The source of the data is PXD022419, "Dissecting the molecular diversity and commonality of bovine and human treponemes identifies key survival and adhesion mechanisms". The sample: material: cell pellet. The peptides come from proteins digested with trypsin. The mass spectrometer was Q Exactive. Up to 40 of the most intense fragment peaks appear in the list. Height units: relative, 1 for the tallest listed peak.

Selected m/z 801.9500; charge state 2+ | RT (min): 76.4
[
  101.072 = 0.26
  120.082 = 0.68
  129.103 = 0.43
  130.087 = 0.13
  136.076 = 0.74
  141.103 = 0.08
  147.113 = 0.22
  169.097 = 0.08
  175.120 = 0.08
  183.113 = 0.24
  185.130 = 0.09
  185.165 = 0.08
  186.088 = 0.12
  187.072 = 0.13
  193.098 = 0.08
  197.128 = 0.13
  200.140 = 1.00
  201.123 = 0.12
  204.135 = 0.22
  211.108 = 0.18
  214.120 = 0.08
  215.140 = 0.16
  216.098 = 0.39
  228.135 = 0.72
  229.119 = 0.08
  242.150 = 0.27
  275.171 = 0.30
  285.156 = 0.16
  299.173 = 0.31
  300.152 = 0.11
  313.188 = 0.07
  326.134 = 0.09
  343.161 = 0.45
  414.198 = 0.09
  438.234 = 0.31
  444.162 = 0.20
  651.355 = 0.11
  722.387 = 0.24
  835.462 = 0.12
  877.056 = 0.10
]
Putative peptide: NLDALQLIANVYAGK
Conf.: very strong
Also possible: none close
Modified residues: none | Chemical formula: C72H119N19O22 | Precursor error: +4.8 ppm | Cleavages seen: 10 of 14 | Residues the ladder does not order: N1-L2, L5-L7, N10-V11
Annotated peaks: {"Q immonium": 101.072, "y1-H2O": 129.103, "y1-NH3": 130.087, "Y immonium": 136.076, "y1": 147.113, "internal AL": 185.130, "internal AN": 186.088, "internal DA": 187.072, "a2": 200.140, "internal LD-CO": 201.123, "y2": 204.135, "b2-NH3": 211.108, "internal NV": 214.120, "b2": 228.135, "internal LD": 229.119, "internal LQ": 242.150, "y3": 275.171, "internal ANV": 285.156, "internal IAN": 299.173, "internal ALQ": 313.188, "b3-NH3": 326.134, "b3": 343.161, "b4": 414.198, "y4": 438.234, "y6": 651.355, "y7": 722.387, "y8": 835.462}